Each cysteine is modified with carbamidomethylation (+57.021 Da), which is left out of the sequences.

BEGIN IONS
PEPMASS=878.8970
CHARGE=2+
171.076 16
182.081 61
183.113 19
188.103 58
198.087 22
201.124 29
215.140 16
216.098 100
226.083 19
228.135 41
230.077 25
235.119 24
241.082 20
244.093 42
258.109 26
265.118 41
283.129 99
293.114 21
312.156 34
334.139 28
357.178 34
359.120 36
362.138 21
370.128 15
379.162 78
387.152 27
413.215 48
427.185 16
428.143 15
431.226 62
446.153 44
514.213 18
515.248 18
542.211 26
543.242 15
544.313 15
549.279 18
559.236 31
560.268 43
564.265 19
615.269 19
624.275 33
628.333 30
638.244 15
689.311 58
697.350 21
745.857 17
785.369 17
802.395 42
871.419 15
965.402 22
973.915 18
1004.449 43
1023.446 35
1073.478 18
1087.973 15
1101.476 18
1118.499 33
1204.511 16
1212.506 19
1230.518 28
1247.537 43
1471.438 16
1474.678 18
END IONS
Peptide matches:
1) SSKQEELSDNELNTY (confidence 0.99)
Modifications: none
Precursor mass error: -0.3 ppm
Intensity explained: 69%
Bond coverage: 9 of 14
From protein: DNA polymerase V (CELE_K04C2.2, Q21210)
Residues: 30-44
Taxon: Caenorhabditis elegans
Neutral mass: 1755.779 Da
Labelled peaks: 182.081 y1+; 183.113 internal LS-H2O; 188.103 internal NT-CO; 198.087 internal NT-H2O; 201.124 internal LS; 216.098 internal NT; 226.083 internal NE-H2O; 228.135 internal LN; 230.077 internal DN; 244.093 internal NE; 258.109 internal QE; 265.118 y2-H2O+; 283.129 y2+; 357.178 internal NEL; 359.120 internal DNE; 379.162 y3-H2O+; 387.152 internal QEE; 413.215 b4-H2O+; 431.226 b4+; 446.153 internal SDNE; 515.248 internal KQEE; 543.242 b5-NH3+; 560.268 b5+; 615.269 b11-H2O++; 624.275 b11++; 689.311 b6+; 785.369 b7-NH3+; 802.395 b7+; 871.419 b8-H2O+; 1004.449 b9+; 1101.476 b10-NH3+; 1118.499 b10+; 1230.518 b11-NH3+; 1247.537 b11+; 1474.678 b13+

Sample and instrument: The sample derives from Caenorhabditis elegans. Sample conditions: strain: syp-4::ha(ie29); gfp::cosa-1(meIs8); genotype: HA-tagged SYP-4, GFP-tagged COSA-1; material: meiotic nuclei from germline; time: young adult (48 hours after L1); medium: peptone-enriched nematode growth medium with E. coli OP50; treatment: bait: anti-HA antibody (SYP-4::HA); extract: anti-HA immunoprecipitation, in-gel digestion. The digest was prepared with chymotrypsin.